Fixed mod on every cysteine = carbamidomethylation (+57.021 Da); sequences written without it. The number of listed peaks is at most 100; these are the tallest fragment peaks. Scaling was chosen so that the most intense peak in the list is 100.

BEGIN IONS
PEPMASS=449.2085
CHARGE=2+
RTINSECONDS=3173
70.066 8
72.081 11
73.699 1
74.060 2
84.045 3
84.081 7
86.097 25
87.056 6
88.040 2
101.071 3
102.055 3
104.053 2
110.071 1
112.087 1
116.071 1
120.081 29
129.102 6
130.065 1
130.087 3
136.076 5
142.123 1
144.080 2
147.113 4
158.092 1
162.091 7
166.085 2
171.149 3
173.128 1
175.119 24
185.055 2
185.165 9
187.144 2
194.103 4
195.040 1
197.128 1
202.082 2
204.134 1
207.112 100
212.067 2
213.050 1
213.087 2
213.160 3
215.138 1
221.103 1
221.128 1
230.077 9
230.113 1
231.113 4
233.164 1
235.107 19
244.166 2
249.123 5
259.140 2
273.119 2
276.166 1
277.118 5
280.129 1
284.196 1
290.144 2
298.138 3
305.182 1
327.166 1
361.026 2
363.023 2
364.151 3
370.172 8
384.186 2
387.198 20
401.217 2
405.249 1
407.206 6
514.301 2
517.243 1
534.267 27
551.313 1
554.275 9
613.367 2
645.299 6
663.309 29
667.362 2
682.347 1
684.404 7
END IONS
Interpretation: SFEFPDR
Certainty: 99%
Modified residues: none
Chemical formula: C41H56N10O13
Calculated mass: 896.4028 Da
Explained intensity: 61%
Protein match: non-reducing end alpha-L-arabinofuranosidase (PBR_1722, D8DW01)
Position in protein: 67-73
Peak assignments: y1 (175.12), y2 (290.14), y3 (387.20), y4 (534.27), y5 (663.31), b2 (235.11), b3 (364.15), y1-NH3 (158.09), y2-NH3 (273.12), y3-NH3 (370.17), y4-NH3 (517.24), y5-H2O (645.30), a2 (207.11), int(PD) (213.09), int(FE-CO) (249.12), int(FE) (277.12), Imm-P (70.07), Imm-E-H2O (84.05), Imm-D (88.04), Imm-E (102.06), Imm-R-NH3 (112.09), Imm-F (120.08)
Probably mixed in: VIAVLPER/2 at m/z 448.78, with b2 (213.16), b3 (284.20), y3 (401.22), y4 (514.30), y5 (613.37), y6 (684.40)

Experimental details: Organism(s): Segatella baroniae B14. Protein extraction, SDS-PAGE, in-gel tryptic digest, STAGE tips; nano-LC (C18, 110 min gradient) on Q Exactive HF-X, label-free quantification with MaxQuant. Conditions of this sample: strain: B14; material: cells; medium: M2-B. Cleavage enzyme: trypsin. Fragmentation: HCD.